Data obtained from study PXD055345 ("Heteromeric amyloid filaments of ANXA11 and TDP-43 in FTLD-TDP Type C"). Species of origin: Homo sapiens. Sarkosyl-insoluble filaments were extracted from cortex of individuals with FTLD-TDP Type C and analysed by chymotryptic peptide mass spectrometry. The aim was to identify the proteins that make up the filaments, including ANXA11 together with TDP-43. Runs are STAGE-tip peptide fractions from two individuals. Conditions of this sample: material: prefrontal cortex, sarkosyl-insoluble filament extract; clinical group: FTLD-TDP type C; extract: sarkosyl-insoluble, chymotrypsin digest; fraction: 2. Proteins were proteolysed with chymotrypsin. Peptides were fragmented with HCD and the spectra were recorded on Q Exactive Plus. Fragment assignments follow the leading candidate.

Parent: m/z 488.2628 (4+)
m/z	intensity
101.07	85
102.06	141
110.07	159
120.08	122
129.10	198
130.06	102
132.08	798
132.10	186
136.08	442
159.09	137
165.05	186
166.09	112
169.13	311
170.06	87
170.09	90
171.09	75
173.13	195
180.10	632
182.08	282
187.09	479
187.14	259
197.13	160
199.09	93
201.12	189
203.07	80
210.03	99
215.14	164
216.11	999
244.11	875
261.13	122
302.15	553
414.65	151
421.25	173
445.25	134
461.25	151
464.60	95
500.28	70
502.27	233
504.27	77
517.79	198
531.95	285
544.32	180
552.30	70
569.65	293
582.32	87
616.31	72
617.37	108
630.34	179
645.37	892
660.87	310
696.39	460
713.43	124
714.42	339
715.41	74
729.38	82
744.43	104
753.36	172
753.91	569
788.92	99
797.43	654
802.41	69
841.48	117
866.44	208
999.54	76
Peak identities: 445.25 is y4+, 544.32 is y5+, 645.37 is y6+, 744.43 is y7+, 841.48 is y8+, 421.25 is y8++, 660.87 is y12++, 696.39 is y13++, 464.60 is y13+++, 753.91 is y14++, 797.43 is y15++, 531.95 is y15+++, 569.65 is y16+++, 244.11 is b2+, 788.92 is b15++, 216.11 is a2+, 169.13 is int(PV-CO), 173.13 is int(LS-CO), 197.13 is int(PV), 201.12 is int(LS), 203.07 is int(SD), 101.07 is immonium Q, 110.07 is immonium H, 159.09 is immonium W
Shortlist:
  GWLSDASVRHPVTVARAQ 98%
Elemental formula: C85H136N28O25
Calculated monoisotopic mass: 1949.0231 Da
Backbone bonds with an ion: 11 of 17
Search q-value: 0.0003
Observed mass: 1949.022 Da
Order not fixed by the main ion series: G1-W2, S7-H10, R16-Q18